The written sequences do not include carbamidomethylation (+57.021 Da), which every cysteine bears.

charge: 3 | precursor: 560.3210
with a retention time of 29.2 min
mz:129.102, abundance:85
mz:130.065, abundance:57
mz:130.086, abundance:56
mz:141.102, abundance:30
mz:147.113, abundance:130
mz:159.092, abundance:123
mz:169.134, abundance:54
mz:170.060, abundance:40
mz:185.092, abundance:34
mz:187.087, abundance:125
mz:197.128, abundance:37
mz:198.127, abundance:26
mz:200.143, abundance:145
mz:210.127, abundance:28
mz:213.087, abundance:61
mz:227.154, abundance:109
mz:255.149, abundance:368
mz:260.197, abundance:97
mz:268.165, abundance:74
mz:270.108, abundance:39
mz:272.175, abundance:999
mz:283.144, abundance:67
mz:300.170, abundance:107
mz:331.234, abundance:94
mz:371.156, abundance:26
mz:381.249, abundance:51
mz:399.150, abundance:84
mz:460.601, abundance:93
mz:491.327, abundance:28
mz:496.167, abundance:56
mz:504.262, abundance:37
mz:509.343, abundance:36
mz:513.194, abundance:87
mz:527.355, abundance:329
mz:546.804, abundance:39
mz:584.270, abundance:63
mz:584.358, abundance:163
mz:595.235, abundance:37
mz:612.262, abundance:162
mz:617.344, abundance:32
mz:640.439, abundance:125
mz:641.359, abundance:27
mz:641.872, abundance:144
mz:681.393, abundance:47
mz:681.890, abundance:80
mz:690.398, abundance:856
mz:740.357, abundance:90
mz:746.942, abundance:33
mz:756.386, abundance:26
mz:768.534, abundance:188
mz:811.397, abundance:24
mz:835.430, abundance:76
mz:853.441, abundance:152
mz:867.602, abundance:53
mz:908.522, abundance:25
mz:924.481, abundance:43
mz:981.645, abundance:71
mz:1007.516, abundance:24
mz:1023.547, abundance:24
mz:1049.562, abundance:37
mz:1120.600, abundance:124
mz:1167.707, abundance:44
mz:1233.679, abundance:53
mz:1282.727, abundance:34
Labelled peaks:
147.113	y1 +K
260.197	y2 +I
331.234	y3 +A
527.355	y5 +PV
640.439	y6 +I
768.534	y7 +K
867.602	y8 +V
981.645	y9 +N
491.327	y9++
1167.707	y11 +GE
584.358	y11++
1282.727	y12 +D
641.872	y12++
690.398	y13++ +P
460.601	y13+++
746.942	y14++ +I
300.170	b2 +WI
129.102	y1-H2O
130.086	y1-NH3
681.393	y13-H2O++
681.890	y13-NH3++
272.175	a2
169.134	internal PV-CO
185.092	internal PD-CO
197.128	internal PV
213.087	internal PD
268.165	internal PVA
270.108	internal PDG
381.249	internal IPVA
399.150	internal PDGE
513.194	internal PDGEN
612.262	internal PDGENV
159.092	W immonium
Peptide call: WIPDGENVKIPVAIK
Confidence: 99%
Modifications: none; Formula: C79H127N19O21; Error: -2.5 ppm; Source protein: Receptor tyrosine-protein kinase erbB-2 (ERBB2, P04626); Organism: Homo sapiens; Neutral mass: 1677.941 Da

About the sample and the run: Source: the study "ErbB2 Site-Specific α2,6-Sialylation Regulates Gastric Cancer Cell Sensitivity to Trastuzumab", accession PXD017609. The material is from Homo sapiens. Conditions of this sample: material: ErbB2 immunoprecipitate, gel band. The proteins underwent trypsin digestion. MS2 spectra: HCD, acquired on Orbitrap Fusion.